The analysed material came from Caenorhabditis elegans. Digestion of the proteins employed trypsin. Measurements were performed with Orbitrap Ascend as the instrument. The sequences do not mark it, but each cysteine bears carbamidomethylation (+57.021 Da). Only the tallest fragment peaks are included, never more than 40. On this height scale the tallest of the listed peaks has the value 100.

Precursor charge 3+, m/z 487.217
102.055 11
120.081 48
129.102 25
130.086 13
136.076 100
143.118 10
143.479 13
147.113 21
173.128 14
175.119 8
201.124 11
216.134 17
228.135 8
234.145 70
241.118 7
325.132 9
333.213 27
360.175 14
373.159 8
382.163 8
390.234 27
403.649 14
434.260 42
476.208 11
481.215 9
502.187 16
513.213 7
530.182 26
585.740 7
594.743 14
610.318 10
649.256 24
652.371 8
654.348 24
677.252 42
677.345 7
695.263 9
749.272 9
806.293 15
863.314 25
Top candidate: GGLYDFEGYTVSK + an aluminium ion in place of three protons (+23.958 Da) (site open)
Est. probability: 90%
Lower-ranked matches: none found
Protein: Mitotic chromosome and X-chromosome-associated protein mix-1 (mix-1, Q09591)
Protein positions: 967-979
Species: Caenorhabditis elegans
Observed mass: 1458.629 Da
Peaks accounted for:
Imm-E 102.055
Imm-F 120.081
y1-H2O+ 129.102
y1-NH3+ 130.086
Imm-Y 136.076
y1+ 147.113
internal TV-CO 173.128
internal TV 201.124
y2-H2O+ 216.134
b3+ 228.135
y2+ 234.145
y3+ 333.213
y4+ 434.260
prec-H2O+++ 481.215
a5+ 502.187
b5+ 530.182
a6+ 649.256
y6+ 654.348
b6+ 677.252
b7+ 806.293
b8+ 863.314